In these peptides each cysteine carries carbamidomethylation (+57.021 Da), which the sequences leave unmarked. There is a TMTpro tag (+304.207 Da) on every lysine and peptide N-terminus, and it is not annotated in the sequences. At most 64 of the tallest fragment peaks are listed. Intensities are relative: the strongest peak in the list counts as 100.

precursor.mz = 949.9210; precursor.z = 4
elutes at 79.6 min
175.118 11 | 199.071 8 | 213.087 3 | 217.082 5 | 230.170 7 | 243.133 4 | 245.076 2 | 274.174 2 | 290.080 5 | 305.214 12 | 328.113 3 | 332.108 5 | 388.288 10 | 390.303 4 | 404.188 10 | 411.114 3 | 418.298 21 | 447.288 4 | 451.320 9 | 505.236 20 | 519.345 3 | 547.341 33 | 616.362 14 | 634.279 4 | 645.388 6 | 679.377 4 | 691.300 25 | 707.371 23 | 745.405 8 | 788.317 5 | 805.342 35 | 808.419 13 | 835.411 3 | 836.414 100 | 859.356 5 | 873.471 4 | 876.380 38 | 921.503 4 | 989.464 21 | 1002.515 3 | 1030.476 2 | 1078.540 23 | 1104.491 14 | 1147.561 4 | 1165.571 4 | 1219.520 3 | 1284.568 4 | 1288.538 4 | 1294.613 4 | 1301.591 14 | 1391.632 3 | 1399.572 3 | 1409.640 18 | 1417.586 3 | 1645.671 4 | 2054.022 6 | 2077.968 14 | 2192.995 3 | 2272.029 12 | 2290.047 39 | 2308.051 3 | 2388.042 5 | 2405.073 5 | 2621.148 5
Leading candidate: LECELESEDPDKGGNES(+79.97)DDLANGETGGDR 99%
Chemical formula: C137[13C]14H241N38[15N]4O67PS | Calculated monoisotopic mass: 3795.6552 Da | Matched intensity: 85% | Backbone bonds with an ion: 19 of 28 | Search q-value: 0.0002 | Protein match: Transport and Golgi organization protein 1 homolog (Mia3, Q8BI84) | Protein positions: 1442-1470 | Precursor neutral mass: 3795.655 Da | Residues whose order the peaks leave open: L5-E6, P10-K12, G13-S17, G26-D28
Peaks accounted for:
175.118 11 = y(1) | 199.071 8 = int ES-H2O | 213.087 3 = int DP | 217.082 5 = int ES | 230.170 7 = ? | 243.133 4 = int EL | 245.076 2 = int ED | 274.174 2 = ? | 290.080 5 = int EC | 305.214 12 = whole tag | 328.113 3 = int DPD | 332.108 5 = int SED | 388.288 10 = ? | 390.303 4 = a(1) | 404.188 10 = y(4) | 411.114 3 = ? | 418.298 21 = b(1) | 447.288 4 = ? | 451.320 9 = ? | 505.236 20 = y(5) | 519.345 3 = a(2) | 547.341 33 = b(2) | 616.362 14 = ? | 634.279 4 = y(6) | 645.388 6 = int PDK | 679.377 4 = a(3) | 691.300 25 = y(7) | 707.371 23 = b(3) | 745.405 8 = ? | 788.317 5 = y(8)-NH3 | 805.342 35 = y(8) | 808.419 13 = a(4) | 835.411 3 = ? | 836.414 100 = b(4) | 859.356 5 = y(9)-NH3 | 873.471 4 = int PDKGGN | 876.380 38 = y(9) | 921.503 4 = ? | 989.464 21 = y(10) | 1002.515 3 = ? | 1030.476 2 = ? | 1078.540 23 = b(6) | 1104.491 14 = y(11) | 1147.561 4 = b(7)-H2O | 1165.571 4 = b(7) | 1219.520 3 = y(12) | 1284.568 4 = ? | 1288.538 4 = y(13)-H3PO4 | 1294.613 4 = b(8) | 1301.591 14 = ? | 1391.632 3 = b(9)-H2O | 1399.572 3 = ? | 1409.640 18 = b(9) | 1417.586 3 = y(14)-H3PO4 | 1645.671 4 = y(17)-H3PO4 | 2054.022 6 = b(12) | 2077.968 14 = y(18)-H3PO4 | 2192.995 3 = y(19)-H3PO4 | 2272.029 12 = ? | 2290.047 39 = y(20)-H3PO4 | 2308.051 3 = ? | 2388.042 5 = y(20) | 2405.073 5 = y(21)-H3PO4 | 2621.148 5 = y(23)-H3PO4

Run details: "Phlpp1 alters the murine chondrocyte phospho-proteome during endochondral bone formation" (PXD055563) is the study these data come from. The biological source of the sample is Mus musculus. Sample conditions: material: chondrocytes; extract: phosphopeptide enriched (Fe-NTA); fraction: 04. Proteins were cut into peptides with trypsin. Spectra were acquired on Orbitrap Fusion Lumos.